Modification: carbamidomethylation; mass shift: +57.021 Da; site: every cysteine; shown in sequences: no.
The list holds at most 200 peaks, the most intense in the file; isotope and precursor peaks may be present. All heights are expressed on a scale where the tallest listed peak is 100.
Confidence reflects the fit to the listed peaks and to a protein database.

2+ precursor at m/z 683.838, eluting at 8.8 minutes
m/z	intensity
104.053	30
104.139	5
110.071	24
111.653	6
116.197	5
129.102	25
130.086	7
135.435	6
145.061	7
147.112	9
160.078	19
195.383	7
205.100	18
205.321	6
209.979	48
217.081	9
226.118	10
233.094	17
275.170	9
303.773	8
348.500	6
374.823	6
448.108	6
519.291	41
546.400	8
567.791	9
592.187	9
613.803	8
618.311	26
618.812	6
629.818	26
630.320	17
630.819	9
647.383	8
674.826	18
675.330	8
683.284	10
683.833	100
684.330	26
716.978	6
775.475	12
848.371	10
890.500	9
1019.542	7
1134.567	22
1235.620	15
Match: MTDEDKKPFQK
Est. probability: 0.99
PTMs: none | Share of listed intensity explained: 64% | Bond coverage: 9 of 10 | From protein: High mobility group protein B1-like isoform X1 (LOC116287348, A0A6P8HBL0) | Protein positions: 109-119 | Residues whose order the peaks leave open: P8-F9
Fragment matches: imm. M 104.053, y1-18 129.102, y1-17 130.086, y1 147.112, a2 205.100, int(TD) 217.081, b2 233.094, y2 275.170, y4 519.291, y9^2+ 567.791, b5 592.187, y10^2+ 618.311, y10^2+ 13C 618.812, y5 647.383, precursor-18^2+ 674.826, precursor-18^2+ 13C 675.330, precursor^2+ 683.833, precursor^2+ 13C 684.330, y6 775.475, b7 848.371, y7 890.500, y8 1019.542, y9 1134.567, y10 1235.620

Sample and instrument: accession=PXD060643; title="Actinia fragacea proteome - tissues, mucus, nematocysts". Sample from Actinia fragacea. Protease for the digest: trypsin. Instrument: Q Exactive HF.